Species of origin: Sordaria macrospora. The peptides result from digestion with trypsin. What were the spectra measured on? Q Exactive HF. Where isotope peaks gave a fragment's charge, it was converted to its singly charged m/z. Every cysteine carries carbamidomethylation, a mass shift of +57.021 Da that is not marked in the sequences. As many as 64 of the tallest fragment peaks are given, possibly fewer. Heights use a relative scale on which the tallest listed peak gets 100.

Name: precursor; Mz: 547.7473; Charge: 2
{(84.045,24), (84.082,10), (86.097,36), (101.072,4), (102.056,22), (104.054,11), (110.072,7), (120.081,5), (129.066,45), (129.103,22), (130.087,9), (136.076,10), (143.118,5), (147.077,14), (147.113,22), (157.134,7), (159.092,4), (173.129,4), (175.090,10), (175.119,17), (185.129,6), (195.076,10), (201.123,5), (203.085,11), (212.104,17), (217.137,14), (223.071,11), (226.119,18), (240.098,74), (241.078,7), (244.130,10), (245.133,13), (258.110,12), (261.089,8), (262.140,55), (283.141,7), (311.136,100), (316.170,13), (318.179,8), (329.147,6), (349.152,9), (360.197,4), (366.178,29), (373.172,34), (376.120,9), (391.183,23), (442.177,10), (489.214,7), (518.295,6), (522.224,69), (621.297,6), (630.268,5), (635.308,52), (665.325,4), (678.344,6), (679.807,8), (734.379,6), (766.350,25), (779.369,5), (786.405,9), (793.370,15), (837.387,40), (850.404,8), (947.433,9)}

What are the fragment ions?
147.113 y1 +K, 262.140 y2 +D, 391.183 y3 +E, 522.224 y4 +M, 635.308 y5 +I, 766.350 y6 +M, 837.387 y7 +A, 258.110 b2 +EQ, 329.147 b3 +A, 129.103 y1-H2O, 130.087 y1-NH3, 244.130 y2-H2O, 373.172 y3-H2O, 947.433 y8-H2O, 240.098 b2-H2O, 311.136 b3-H2O, 442.177 b4-H2O, 102.056 a1, 175.090 internal AM-CO, 203.085 internal AM, 217.137 internal MI-CO, 245.133 internal MI, 261.089 internal ME, 316.170 internal AMI, 376.120 internal MED, 84.045 imm(E-H2O), 84.082 imm(K-NH3), 86.097 imm(L/I), 101.072 imm(Q), 104.054 imm(M)

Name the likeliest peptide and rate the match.
EQAMIMEDK
Est. probability: 99%